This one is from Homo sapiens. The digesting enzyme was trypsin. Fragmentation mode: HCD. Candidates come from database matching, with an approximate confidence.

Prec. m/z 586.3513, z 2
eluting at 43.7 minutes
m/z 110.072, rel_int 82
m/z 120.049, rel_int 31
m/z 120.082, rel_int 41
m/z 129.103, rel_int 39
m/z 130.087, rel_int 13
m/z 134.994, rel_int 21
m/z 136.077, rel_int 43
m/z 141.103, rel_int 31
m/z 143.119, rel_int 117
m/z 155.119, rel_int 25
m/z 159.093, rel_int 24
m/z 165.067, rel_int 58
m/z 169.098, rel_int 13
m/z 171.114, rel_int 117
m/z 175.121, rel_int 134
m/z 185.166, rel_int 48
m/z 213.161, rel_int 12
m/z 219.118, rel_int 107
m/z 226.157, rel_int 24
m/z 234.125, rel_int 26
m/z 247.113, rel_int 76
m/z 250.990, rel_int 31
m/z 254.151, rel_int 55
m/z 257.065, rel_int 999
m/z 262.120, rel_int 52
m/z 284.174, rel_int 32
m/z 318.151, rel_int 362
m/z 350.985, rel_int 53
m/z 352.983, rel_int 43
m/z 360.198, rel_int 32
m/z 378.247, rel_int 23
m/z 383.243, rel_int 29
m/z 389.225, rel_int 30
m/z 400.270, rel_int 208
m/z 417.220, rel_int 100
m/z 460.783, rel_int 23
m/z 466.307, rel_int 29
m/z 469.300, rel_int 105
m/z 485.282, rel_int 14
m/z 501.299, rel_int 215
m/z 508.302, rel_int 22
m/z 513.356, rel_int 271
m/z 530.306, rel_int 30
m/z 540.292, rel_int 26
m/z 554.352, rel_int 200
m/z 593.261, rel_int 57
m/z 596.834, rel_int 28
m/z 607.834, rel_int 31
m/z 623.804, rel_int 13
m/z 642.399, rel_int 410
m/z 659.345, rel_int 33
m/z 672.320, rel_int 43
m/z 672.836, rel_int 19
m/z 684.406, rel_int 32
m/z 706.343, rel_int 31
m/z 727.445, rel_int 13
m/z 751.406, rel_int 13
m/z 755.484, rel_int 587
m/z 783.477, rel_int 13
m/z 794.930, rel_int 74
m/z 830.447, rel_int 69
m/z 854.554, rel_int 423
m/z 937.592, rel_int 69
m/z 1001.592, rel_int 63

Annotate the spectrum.
175.121 is y1 +R, 400.270 is y3 +PK, 513.356 is y4 +L, 642.399 is y5 +E, 755.484 is y6 +L, 378.247 is y6++, 854.554 is y7 +V, 1001.592 is y8 +M(ox), 501.299 is y8++, 171.114 is b2 +GL, 318.151 is b3 +M(ox), 417.220 is b4 +V, 530.306 is b5 +L, 659.345 is b6 +E, 383.243 is y3-NH3, 937.592 is y8-CH4SO, 469.300 is y8-CH4SO++, 254.151 is b3-CH4SO, 466.307 is b5-CH4SO, 143.119 is a2, 389.225 is a4, 554.352 is precursor-CH4SO++, 185.166 is int. VL-CO, 213.161 is int. VL, 219.118 is int. M(ox)V-CO, 226.157 is int. PK, 247.113 is int. M(ox)V, 360.198 is int. LM(ox)V

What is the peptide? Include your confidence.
{"GLM(ox)VLELPKR": "very strong, 99%"}

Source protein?
Nuclear pore complex protein Nup88 (NUP88, Q99567), residues 130 to 139.